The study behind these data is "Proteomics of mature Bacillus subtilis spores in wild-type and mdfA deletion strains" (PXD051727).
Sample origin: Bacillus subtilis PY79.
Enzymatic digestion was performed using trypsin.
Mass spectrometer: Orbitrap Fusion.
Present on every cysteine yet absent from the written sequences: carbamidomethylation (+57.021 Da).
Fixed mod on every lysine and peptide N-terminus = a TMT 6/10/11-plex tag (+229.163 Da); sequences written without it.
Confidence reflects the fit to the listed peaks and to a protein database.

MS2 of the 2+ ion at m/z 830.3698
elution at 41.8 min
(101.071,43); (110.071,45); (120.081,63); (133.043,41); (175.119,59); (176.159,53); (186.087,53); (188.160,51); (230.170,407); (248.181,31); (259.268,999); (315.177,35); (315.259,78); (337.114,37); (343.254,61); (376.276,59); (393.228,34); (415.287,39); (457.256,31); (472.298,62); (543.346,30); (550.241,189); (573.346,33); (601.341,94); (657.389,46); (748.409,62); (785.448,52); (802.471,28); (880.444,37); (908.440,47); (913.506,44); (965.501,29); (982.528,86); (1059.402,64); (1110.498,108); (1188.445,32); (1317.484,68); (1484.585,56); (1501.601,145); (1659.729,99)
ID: IEEFCSDCQSR, 0.99
Mods: only the fixed ones
Chemical formula: C64[13C]4H107N18[15N]O25S2
Calculated monoisotopic mass: 1658.7231 Da
Precursor error: +1.1 ppm
Matched intensity: 45%
Protein match: Histidine--tRNA ligase (hisS, O32039)
Protein positions: 188-198
Order not shown by the fragments: S6-D7, C8-S10
Annotation: imm(Q) (101.071), imm(F) (120.081), imm(C(cam)) (133.043), y1 (175.119), cleaved tag (230.170), a1 (315.259), b1 (343.254), b2 (472.298), y4 (550.241), a3 (573.346), b3 (601.341), b4 (748.409), a5 (880.444), b5 (908.440), y8 (1059.402), b7 (1110.498), y9 (1188.445), y10 (1317.484), prec (1659.729)